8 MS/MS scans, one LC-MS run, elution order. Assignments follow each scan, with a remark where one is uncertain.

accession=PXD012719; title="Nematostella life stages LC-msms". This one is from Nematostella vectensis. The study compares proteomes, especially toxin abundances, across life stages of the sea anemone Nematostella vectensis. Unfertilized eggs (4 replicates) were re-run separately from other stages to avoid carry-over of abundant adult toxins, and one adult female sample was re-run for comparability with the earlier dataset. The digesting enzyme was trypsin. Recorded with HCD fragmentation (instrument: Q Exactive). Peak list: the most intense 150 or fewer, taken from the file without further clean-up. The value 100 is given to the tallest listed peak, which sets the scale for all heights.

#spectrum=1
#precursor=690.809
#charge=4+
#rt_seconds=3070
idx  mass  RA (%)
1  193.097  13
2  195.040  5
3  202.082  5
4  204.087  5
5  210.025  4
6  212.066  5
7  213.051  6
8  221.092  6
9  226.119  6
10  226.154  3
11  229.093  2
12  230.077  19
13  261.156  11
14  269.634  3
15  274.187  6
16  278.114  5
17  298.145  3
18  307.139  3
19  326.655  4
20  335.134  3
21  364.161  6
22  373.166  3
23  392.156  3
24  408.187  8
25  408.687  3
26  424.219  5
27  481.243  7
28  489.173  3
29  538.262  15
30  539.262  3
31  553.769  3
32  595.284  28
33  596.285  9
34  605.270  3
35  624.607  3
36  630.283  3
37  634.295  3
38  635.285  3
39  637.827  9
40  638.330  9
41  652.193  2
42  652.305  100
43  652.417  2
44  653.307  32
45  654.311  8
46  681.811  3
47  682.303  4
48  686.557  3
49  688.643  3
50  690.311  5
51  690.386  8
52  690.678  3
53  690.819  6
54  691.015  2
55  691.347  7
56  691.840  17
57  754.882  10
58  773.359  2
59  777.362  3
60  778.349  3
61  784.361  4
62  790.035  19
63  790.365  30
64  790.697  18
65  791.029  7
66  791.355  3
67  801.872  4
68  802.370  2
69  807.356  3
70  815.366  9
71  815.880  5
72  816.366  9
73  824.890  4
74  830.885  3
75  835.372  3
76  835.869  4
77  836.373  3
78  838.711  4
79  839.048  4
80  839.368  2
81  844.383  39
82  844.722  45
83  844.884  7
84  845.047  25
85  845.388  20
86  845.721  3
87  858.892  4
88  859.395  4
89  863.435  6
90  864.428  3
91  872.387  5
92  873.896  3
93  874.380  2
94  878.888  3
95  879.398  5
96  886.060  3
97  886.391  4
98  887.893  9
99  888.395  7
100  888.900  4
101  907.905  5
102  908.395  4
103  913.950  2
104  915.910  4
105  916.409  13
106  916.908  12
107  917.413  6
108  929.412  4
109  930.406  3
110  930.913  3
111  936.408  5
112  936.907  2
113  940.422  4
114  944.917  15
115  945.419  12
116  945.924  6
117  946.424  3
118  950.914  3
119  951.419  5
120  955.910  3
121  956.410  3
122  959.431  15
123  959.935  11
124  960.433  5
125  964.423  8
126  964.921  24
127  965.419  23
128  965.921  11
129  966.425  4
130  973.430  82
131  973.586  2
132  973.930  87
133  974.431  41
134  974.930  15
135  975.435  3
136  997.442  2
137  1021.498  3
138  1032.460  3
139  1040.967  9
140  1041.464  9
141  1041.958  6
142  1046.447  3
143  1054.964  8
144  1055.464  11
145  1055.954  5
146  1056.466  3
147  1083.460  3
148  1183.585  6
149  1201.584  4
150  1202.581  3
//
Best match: not identified

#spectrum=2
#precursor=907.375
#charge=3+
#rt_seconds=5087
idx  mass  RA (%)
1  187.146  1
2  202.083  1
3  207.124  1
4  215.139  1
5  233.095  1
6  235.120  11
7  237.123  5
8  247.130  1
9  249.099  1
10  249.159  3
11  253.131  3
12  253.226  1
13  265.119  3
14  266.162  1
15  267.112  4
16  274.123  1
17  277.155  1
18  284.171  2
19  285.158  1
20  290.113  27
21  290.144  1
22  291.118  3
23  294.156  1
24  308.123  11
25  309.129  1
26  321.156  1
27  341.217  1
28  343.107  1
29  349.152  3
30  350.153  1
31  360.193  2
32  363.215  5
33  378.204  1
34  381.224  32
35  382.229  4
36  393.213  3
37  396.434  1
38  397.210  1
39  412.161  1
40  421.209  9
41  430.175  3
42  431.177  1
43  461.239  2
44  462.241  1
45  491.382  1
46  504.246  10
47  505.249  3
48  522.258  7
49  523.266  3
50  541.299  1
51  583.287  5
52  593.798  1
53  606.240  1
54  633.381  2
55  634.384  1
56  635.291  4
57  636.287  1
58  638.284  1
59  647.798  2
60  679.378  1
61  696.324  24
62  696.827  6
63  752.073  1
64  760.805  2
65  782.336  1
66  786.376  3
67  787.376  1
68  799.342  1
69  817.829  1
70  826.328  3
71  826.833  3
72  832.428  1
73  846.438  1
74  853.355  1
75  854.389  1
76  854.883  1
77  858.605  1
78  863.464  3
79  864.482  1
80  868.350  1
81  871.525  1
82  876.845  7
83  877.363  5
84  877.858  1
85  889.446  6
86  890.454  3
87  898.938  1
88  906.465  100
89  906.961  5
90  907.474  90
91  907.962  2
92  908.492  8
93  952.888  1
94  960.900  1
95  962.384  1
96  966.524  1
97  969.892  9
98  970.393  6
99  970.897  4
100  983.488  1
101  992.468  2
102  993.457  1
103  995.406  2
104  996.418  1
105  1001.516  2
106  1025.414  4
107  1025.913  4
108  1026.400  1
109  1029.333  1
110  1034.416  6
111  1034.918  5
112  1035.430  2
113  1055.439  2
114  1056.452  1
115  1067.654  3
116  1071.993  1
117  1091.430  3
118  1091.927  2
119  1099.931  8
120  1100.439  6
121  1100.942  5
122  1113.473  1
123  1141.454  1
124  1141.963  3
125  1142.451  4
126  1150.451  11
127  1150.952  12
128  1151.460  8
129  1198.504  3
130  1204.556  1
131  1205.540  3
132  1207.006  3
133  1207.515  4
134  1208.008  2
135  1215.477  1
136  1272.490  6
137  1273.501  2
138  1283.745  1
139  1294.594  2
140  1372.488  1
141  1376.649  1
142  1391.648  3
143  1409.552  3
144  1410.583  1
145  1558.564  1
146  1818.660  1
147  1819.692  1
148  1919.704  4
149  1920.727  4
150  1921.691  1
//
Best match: [Carbamyl]-TYLTMEWTNQHGC[Carbamidomethyl]GGNEDSDPHK
Confidence: fairly confident
Molecular formula: C112H162N34O42S2
Bond coverage: 14 of 22
Species: Nematostella vectensis
Labelled peaks:
y2+ +HK	284.171
y3+ +P	381.224
y5+ +SD	583.287
y10+	1055.439
y11+ +C[Carbamidomethyl]	1215.477
y12+ +G	1272.490
y13+ +H	1409.552
y15++ +NQ	826.328
y16++ +T	876.845
y17++ +W	969.892
y18++ +E	1034.416
y19++ +M	1099.931
y20++ +T	1150.451
y21++ +L	1207.006
b2+ +[Carbamyl]-TY	308.123
b3+ +L	421.209
b4+ +T	522.258
b6+ +ME	782.336
y2-H2O+	266.162
y3-H2O+	363.215
y14-NH3++	760.805
y15-NH3++	817.829
y16-NH3++	868.350
y17-H2O++	960.900
y18-H2O++	1025.414
y19-NH3++	1091.430
y20-H2O++	1141.454
y20-NH3++	1141.963
y21-NH3++	1198.504
b2-H2O+	290.113
b4-H2O+	504.246
b5-H2O+	635.291
a3+	393.213
internal-LT-CO	187.146
internal-PH-CO	207.124
internal-LT	215.139
internal-TM	233.095
internal-PH	235.120
internal-YL-CO	249.159
internal-YL	277.155
internal-YLT-H2O	360.193
internal-YLT	378.204
b2-H2O+ M+1	291.118
b2+ M+1	309.129
y3+ M+1	382.229
b4-H2O+ M+1	505.249
b4+ M+1	523.266
y15++ M+1	826.833
y17++ M+1	970.393
y17++ M+2	970.897
y18-H2O++ M+1	1025.913
y18++ M+1	1034.918
y19-NH3++ M+1	1091.927
y19++ M+1	1100.439
y19++ M+2	1100.942
y20++ M+1	1150.952
y20++ M+2	1151.460
y21++ M+1	1207.515
y21++ M+2	1208.008
y12+ M+1	1273.501

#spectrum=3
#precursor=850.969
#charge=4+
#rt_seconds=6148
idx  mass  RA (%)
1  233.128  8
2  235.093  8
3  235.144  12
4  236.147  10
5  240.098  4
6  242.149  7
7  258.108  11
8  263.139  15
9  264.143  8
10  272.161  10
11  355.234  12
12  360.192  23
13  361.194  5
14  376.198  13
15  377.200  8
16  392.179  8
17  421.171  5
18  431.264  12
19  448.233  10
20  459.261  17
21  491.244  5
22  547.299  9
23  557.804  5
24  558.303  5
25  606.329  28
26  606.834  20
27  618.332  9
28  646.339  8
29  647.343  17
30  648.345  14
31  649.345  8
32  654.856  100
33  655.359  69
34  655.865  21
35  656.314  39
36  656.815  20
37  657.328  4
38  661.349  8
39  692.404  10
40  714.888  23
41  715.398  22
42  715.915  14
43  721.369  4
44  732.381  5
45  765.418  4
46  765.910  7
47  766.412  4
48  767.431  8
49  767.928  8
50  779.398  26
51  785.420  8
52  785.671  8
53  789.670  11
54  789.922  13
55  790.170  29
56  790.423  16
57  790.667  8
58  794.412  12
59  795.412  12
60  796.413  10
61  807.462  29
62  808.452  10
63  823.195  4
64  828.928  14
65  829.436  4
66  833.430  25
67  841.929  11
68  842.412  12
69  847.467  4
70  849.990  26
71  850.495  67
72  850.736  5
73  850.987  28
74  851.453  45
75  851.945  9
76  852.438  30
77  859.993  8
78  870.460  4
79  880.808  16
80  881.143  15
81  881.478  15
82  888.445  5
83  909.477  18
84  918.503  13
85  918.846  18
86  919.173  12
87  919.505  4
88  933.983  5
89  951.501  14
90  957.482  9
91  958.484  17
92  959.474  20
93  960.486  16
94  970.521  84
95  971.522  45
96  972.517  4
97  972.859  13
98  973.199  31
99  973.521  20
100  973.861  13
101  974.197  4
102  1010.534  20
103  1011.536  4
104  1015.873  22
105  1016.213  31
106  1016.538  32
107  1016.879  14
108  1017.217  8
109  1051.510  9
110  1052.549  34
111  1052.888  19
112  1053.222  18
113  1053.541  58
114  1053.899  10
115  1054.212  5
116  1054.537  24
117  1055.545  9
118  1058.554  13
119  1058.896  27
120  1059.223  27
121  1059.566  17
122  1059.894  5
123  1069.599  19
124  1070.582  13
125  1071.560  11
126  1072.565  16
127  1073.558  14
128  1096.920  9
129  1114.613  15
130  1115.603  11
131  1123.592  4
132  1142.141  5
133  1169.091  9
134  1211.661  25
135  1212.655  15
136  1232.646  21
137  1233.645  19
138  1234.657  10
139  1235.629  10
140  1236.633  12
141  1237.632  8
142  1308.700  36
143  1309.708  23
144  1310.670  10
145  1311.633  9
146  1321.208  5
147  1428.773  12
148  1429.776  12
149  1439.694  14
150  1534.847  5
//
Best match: ILQEYITQEGHKLELAPKPPPALTNAVSWR at M+1
Confidence: fairly confident
Other candidates: ILQEYITQ[Deamidated]EGHKLELAPKPPPALTNAVSWR (doubtful)
Molecular formula: C156H247N41O44
Bond coverage: 15 of 29
Species: Nematostella vectensis
Labelled peaks for the leading candidate:
y3+ +SWR	448.233
y4+ +V	547.299
y5+ +A	618.332
y6+ +N	732.381
y7+ +T	833.430
y10+ +PAL	1114.613
y10++	557.804
y11+ +P	1211.661
y11++	606.329
y12+ +P	1308.700
y12++	654.856
y14++ +PK	767.431
y24+++	880.808
y25+++ +I	918.503
y26+++ +Y	972.859
y27+++ +E	1015.873
y28+++ +Q	1058.554
b3+ +ILQ	355.234
b5+ +EY	647.343
b14++	841.929
b16++ +LA	933.983
y12-NH3++	646.339
b17-H2O++	973.521
internal-QEY	421.171
y10++ M+1	558.303
y11++ M+1	606.834
b5+ M+1	648.345
b5+ M+2	649.345
y12++ M+1	655.359
y12++ M+2	655.865
y14++ M+1	767.928
y24+++ M+1	881.143
y24+++ M+2	881.478
y26+++ M+1	973.199
y27+++ M+1	1016.213
y27+++ M+2	1016.538
y27+++ M+3	1016.879
y28+++ M+1	1058.896
y28+++ M+2	1059.223
y28+++ M+3	1059.566
y11+ M+1	1212.655
y12+ M+1	1309.708

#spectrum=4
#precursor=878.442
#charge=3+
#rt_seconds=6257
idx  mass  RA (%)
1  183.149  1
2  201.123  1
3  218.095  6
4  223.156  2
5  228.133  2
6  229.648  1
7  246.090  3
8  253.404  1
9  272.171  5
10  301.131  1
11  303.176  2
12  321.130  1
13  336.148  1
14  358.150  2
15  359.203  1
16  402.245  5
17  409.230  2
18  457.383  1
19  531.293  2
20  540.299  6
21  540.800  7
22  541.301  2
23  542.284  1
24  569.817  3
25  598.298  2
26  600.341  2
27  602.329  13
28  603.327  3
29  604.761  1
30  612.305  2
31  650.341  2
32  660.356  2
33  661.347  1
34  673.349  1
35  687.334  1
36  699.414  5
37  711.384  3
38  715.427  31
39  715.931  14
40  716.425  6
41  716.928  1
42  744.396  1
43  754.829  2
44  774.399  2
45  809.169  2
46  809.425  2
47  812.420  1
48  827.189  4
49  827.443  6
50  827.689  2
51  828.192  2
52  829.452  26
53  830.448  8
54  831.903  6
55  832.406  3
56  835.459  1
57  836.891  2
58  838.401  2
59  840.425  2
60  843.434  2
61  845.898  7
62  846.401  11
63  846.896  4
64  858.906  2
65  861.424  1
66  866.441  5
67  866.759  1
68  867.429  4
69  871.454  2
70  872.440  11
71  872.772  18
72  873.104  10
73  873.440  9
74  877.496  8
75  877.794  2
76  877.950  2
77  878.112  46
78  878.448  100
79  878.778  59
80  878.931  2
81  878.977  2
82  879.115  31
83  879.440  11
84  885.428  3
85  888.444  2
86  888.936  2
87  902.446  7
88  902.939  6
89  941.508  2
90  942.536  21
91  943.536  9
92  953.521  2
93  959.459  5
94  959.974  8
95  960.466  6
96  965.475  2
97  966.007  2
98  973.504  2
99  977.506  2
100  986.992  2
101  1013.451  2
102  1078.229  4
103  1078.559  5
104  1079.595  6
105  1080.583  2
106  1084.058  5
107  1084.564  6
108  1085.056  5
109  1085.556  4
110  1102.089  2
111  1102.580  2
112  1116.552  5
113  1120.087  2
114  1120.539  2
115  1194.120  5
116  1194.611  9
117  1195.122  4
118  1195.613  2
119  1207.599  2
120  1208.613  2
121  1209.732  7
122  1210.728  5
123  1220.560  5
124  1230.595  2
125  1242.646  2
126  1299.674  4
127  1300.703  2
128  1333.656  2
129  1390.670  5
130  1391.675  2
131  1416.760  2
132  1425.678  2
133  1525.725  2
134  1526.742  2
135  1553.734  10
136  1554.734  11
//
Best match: NMNANLRMQFLGYHLNIAEVGAR at M+1
Confidence: fairly confident
Molecular formula: C114H182N36O32S2
Bond coverage: 12 of 22
Species: Nematostella vectensis
Labelled peaks:
y3+ +GAR	303.176
y4+ +V	402.245
y5+ +E	531.293
y6+ +A	602.329
y8+ +NI	829.452
y9+ +L	942.536
y10+ +H	1079.595
y10++	540.299
y11+ +Y	1242.646
y12+ +G	1299.674
y12++	650.341
y21++	1194.120
b2+ +NM	246.090
b10+	1220.560
b11+ +L	1333.656
b12+ +G	1390.670
b13+ +Y	1553.734
b14++ +H	845.898
b15++ +L	902.446
b16++ +N	959.459
y8-NH3+	812.420
b12-NH3++	687.334
b14-H2O++	836.891
a2+	218.095
precursor-NH3+++	872.440
precursor+++	878.112
internal-NL	228.133
internal-YH	301.131
internal-GYH	358.150
y10++ M+1	540.800
y10++ M+2	541.301
y6+ M+1	603.327
b14++ M+1	846.401
b14++ M+2	846.896
precursor-NH3+++ M+1	872.772
precursor-NH3+++ M+2	873.104
precursor-NH3+++ M+3	873.440
precursor+++ M+1	878.448
precursor+++ M+2	878.778
precursor+++ M+3	879.115
y9+ M+1	943.536
y21++ M+1	1194.611
y21++ M+2	1195.122
y21++ M+3	1195.613
b12+ M+1	1391.675
b13+ M+1	1554.734

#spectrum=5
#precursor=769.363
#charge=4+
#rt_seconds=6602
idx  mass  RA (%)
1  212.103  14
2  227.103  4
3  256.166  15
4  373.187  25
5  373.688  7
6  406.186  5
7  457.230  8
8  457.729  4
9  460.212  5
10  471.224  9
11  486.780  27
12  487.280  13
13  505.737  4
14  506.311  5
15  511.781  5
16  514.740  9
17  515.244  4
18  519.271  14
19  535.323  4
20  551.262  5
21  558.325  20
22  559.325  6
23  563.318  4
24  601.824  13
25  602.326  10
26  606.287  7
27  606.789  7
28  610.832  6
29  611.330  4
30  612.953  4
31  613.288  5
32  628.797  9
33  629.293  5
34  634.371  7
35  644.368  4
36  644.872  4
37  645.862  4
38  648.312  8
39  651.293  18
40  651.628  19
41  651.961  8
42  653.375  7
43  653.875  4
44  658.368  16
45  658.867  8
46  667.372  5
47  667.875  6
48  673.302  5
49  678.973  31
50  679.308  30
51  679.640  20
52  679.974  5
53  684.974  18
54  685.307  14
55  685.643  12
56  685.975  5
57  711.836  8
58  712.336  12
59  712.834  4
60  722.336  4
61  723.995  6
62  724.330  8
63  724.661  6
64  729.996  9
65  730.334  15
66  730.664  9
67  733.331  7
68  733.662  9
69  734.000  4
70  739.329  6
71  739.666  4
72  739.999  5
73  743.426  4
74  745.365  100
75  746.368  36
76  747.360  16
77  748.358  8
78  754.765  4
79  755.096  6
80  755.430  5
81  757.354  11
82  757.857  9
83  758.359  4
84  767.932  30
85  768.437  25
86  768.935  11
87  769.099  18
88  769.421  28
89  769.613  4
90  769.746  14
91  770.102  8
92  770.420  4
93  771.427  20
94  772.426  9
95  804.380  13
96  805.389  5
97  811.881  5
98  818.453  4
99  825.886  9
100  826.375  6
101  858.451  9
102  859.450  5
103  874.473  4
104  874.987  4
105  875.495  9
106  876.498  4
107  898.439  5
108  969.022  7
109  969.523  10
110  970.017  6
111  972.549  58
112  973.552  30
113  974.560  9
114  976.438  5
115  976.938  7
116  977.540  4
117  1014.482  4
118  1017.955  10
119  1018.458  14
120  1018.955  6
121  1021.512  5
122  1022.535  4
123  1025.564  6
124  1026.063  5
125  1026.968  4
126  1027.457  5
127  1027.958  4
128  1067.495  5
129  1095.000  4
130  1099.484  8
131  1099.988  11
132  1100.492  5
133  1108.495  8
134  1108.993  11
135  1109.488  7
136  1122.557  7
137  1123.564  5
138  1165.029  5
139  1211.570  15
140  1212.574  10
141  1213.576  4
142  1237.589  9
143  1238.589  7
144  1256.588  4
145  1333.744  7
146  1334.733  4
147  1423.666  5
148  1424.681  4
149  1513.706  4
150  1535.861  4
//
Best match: SRTDISSGHSIDWAHWDTYIPELAC[Carbamidomethyl]R at M+1
Confidence: confident
Molecular formula: C134H197N39O43S
Bond coverage: 16 of 25
Species: Nematostella vectensis
Labelled peaks:
y3+ +AC[Carbamidomethyl]R	406.186
y4+ +L	519.271
y5+ +E	648.312
y6+ +P	745.365
y6++	373.187
y7+ +I	858.451
y8+ +Y	1021.512
y9+ +T	1122.557
y10+ +D	1237.589
y11+ +W	1423.666
y11++	712.336
b4+	460.212
b7+ +ISS	747.360
b8+ +G	804.380
b9++ +H	471.224
b10++ +S	514.740
b12+ +ID	1256.588
b12++	628.797
b14+ +WA	1513.706
b14++	757.354
b15++ +H	825.886
b16+++ +W	612.953
b17++ +D	976.438
b17+++	651.293
b18++ +T	1026.968
b18+++	684.974
b19++ +Y	1108.495
b19+++	739.329
b20++ +I	1165.029
y16-H2O++	1014.482
b7-NH3+	730.334
b10-H2O++	505.737
b18-H2O++	1017.955
b19-H2O++	1099.484
internal-PE	227.103
y6++ M+1	373.688
b10++ M+1	515.244
b16+++ M+1	613.288
b12++ M+1	629.293
b17+++ M+1	651.628
b17+++ M+2	651.961
b18+++ M+1	685.307
b18+++ M+2	685.643
b18+++ M+3	685.975
y11++ M+1	712.834
b19+++ M+1	739.666
b19+++ M+2	739.999
y6+ M+1	746.368
b7+ M+1	748.358
b14++ M+1	757.857
b14++ M+2	758.359
b8+ M+1	805.389
y7+ M+1	859.450
b17++ M+1	976.938
b18-H2O++ M+1	1018.458
b18-H2O++ M+2	1018.955
b19-H2O++ M+1	1099.988
b19-H2O++ M+2	1100.492
b19++ M+1	1108.993
b19++ M+2	1109.488
y9+ M+1	1123.564
y10+ M+1	1238.589
y11+ M+1	1424.681

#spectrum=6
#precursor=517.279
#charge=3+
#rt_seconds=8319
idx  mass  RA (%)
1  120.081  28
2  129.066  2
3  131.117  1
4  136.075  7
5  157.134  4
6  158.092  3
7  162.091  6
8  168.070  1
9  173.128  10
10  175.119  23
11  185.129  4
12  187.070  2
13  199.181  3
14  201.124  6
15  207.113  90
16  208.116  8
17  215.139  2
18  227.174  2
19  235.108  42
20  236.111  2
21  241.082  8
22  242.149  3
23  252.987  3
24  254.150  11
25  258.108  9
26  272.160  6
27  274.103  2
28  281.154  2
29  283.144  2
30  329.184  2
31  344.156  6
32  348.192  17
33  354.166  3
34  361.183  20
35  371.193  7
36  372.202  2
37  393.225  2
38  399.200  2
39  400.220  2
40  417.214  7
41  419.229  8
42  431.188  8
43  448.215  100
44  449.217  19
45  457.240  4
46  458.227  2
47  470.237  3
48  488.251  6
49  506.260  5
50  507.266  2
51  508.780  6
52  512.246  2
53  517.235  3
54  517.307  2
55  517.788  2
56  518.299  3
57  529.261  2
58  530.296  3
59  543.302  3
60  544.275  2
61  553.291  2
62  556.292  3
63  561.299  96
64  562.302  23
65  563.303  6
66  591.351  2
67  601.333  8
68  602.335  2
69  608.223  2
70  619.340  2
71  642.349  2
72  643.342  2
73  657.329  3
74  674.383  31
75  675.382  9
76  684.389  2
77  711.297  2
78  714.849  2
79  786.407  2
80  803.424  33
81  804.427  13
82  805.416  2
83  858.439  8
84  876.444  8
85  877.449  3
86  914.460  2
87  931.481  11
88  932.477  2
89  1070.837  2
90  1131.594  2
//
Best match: SFLASLQEIISGER
Confidence: leaning
Labelled peaks:
y1+ +R	175.119
y3+ +GE	361.183
y4+ +S	448.215
y5+ +I	561.299
y5++	281.154
y6+ +I	674.383
y7+ +E	803.424
y8+ +Q	931.481
y10+ +SL	1131.594
b2+ +SF	235.108
b3+ +L	348.192
b4+ +A	419.229
b5+ +S	506.260
b6+ +L	619.340
b8+ +QE	876.444
y1-NH3+	158.092
y3-NH3+	344.156
y4-NH3+	431.188
y5-NH3+	544.275
y6-NH3++	329.184
y8-NH3+	914.460
y8-H2O++	457.240
b5-H2O+	488.251
b6-H2O+	601.333
b8-H2O+	858.439
a2+	207.113
a6+	591.351
internal-LA-CO	157.134
internal-SL-CO	173.128
internal-LA	185.129
internal-GE	187.070
internal-II-CO	199.181
internal-SL	201.124
internal-II	227.174
internal-LQ	242.149
internal-LAS-H2O	254.150
internal-QE	258.108
internal-LAS	272.160
internal-SGE	274.103
internal-LQE	371.193
internal-ASLQ	400.220
internal-SLQE	458.227
imm F	120.081
a2+ M+1	208.116
b2+ M+1	236.111
y4+ M+1	449.217
b5+ M+1	507.266
y5+ M+1	562.302
y5+ M+2	563.303
b6-H2O+ M+1	602.335
y6+ M+1	675.382
y7+ M+1	804.427
b8+ M+1	877.449
y8+ M+1	932.477

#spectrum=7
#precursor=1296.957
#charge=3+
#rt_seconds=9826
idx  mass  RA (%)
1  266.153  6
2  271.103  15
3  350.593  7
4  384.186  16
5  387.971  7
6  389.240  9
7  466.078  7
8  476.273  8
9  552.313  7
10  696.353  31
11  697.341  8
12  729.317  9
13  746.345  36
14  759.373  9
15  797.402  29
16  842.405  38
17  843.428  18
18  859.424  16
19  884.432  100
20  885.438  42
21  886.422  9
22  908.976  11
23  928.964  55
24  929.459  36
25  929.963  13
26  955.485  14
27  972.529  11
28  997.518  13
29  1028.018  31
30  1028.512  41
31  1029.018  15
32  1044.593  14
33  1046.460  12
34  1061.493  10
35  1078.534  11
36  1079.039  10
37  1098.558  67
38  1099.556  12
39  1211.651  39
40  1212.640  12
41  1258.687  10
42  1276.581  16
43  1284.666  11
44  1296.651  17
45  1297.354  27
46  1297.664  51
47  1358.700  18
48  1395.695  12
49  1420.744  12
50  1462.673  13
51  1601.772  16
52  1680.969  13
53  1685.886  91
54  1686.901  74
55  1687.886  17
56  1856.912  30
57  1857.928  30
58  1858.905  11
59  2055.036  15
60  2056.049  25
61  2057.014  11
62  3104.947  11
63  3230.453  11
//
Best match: NSSLMNVLLC[Carbamidomethyl]ELDENTPTPSADQFLTLSTGSYLEK at M+1
Confidence: fairly confident
Molecular formula: C167H267N41O61S2
Bond coverage: 16 of 34
Species: Nematostella vectensis
Labelled peaks:
y3+ +LEK	389.240
y4+ +Y	552.313
y6+ +GS	696.353
y7+ +T	797.402
y8+ +S	884.432
y9+ +L	997.518
y10+ +T	1098.558
y11+ +L	1211.651
y12+ +F	1358.700
y14+ +DQ	1601.772
y17+ +PSA	1856.912
y17++	928.964
y19+ +PT	2055.036
y19++	1028.018
y20++ +T	1078.534
b7+	746.345
b8+ +L	859.424
b9+ +L	972.529
b3-H2O+	271.103
b4-H2O+	384.186
b7-NH3+	729.317
b8-NH3+	842.405
b9-NH3+	955.485
y8+ M+1	885.438
y17++ M+1	929.459
y17++ M+2	929.963
y19++ M+1	1028.512
y19++ M+2	1029.018
y20++ M+1	1079.039
y10+ M+1	1099.556
y17+ M+1	1857.928
y19+ M+1	2056.049

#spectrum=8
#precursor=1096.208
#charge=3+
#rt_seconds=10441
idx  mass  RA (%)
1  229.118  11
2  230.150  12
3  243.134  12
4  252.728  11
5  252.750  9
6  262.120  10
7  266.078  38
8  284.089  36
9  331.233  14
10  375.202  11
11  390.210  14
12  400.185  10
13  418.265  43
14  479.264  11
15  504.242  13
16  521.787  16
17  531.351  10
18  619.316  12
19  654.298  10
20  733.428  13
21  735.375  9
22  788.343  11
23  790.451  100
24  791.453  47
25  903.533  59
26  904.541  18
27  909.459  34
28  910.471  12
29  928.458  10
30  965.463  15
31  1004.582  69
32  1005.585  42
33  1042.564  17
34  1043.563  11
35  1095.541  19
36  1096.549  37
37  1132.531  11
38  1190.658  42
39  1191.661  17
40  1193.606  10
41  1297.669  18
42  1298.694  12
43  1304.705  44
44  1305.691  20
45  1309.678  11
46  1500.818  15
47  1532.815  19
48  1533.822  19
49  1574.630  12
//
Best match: VDNSFELYN[Deamidated]GESINGLDLNWTLGAMLSALK at M+1
Confidence: tentative
Other candidates: VDNSFELYNGESIN[Deamidated]GLDLNWTLGAMLSALK at M+1 (doubtful); VDNSFELYNGESINGLDLNWTLGAMLSALK at M+2 (doubtful)
Species: Nematostella vectensis
Labelled peaks for the leading candidate:
y3+ +ALK	331.233
y4+ +S	418.265
y5+ +L	531.351
y7+ +AM	733.428
y8+ +G	790.451
y9+ +L	903.533
y10+ +T	1004.582
y11+ +W	1190.658
y12+ +N	1304.705
y14+ +DL	1532.815
y24++	1297.669
b7-NH3+	788.343
internal-LD	229.118
internal-EL	243.134
internal-NGLD	400.185
y8+ M+1	791.453
y9+ M+1	904.541
y10+ M+1	1005.585
y11+ M+1	1191.661
y14+ M+1	1533.822